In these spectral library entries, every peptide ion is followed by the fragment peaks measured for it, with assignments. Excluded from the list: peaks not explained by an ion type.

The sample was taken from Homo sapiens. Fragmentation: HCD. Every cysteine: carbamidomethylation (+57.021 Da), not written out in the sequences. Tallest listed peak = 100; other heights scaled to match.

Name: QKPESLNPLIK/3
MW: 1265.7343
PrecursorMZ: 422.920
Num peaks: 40
129.103 39 y1-H2O
130.087 13 y1-NH3
147.113 29 y1
173.129 12 int SL-CO
183.150 17 int PL-CO
199.108 12 int PE-CO
201.124 6 int SL
211.145 38 int PL
212.104 7 int NP
227.103 19 int PE
228.135 7 int LN
235.672 32 y4 2+
239.151 13 b2-H2O
240.135 22 b2-NH3
260.198 39 y2
276.644 12 b5-H2O 2+
296.125 6 int PES-H2O
314.136 15 int PES
324.229 14 int PLI
325.187 19 int LNP
373.282 15 y3
390.207 11 b7-H2O 2+
416.915 8 precursor-H2O 3+
427.219 7 int PESL
438.274 6 int LNPL
466.232 8 b4-NH3
470.335 100 y4
505.800 13 y9 2+
541.264 7 int PESLN
552.278 9 b5-H2O
553.265 35 b5-NH3
567.355 8 y5-NH3
570.290 5 b5
584.379 37 y5
665.363 5 b6-H2O
666.350 16 b6-NH3
697.466 7 y6
780.394 12 b7-NH3
784.496 12 y7
1010.589 7 y9
Reliability: 99%